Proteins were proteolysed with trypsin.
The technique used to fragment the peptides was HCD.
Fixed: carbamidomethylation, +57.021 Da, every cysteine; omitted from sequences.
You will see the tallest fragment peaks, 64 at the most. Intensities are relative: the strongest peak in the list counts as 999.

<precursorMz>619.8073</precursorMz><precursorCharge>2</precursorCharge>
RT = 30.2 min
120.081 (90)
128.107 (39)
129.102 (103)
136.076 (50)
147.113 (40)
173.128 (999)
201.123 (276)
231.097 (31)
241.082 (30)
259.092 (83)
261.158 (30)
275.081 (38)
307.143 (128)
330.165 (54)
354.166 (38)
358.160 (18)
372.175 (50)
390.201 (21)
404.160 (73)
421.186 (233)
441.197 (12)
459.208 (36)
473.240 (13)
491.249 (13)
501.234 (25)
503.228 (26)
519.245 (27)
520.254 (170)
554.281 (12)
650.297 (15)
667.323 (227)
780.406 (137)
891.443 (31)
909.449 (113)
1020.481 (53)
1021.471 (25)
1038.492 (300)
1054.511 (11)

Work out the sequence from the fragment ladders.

The precursor appears at m/z 619.8073 with charge 2+; its neutral mass is 1237.600 Da.

The y series goes from the C-terminus, and its starting value is water plus a proton (19.018):
y1 147.113: +128.095 = K
y2 307.143: +160.030 = C(+57.02)
y3 421.186: +114.043 = N
y4 520.254: +99.068 = V
y5 667.323: +147.069 = F
y6 780.406: +113.083 = L/I
y7 909.449: +129.043 = E
y8 1038.492: +129.043 = E
What remains between the final y ion and the whole peptide (MH+)? 200.12 = a mass that would fit L/I + S, or T + V

Series: b; read from: N-terminus; start: a proton (1.007):
b2 201.123: +200.116 = a mass that would fit L/I + S, or T + V
b3 330.165: +129.042 = E
b4 459.208: +129.043 = E

Result: <gap 200.116>EELFVNCK, incomplete where a mass is shown. Mass does not tell L from I, so L stands for either.

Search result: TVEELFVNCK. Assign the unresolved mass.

- TV: calculated 200.116, observed 200.116
Peptide mass: 1237.601 Da (calculated).

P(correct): 99%
What each peak is:
immonium F 120.081
y1-18 129.102
y1 147.113
a2 173.128
b2 201.123
internal EE-28 231.097
internal EE-18 241.082
internal EE 259.092
internal LF 261.158
internal NC 275.081
y2 307.143
b3 330.165
internal EEL-18 354.166
internal VEE 358.160
internal EEL 372.175
internal ELF 390.201
y3-17 404.160
y3 421.186
b4-18 441.197
b4 459.208
y4-17 503.228
internal EELF 519.245
y4 520.254
b5-18 554.281
y5-17 650.297
y5 667.323
y6 780.406
y7-18 891.443
y7 909.449
y8-18 1020.481
y8-17 1021.471
y8 1038.492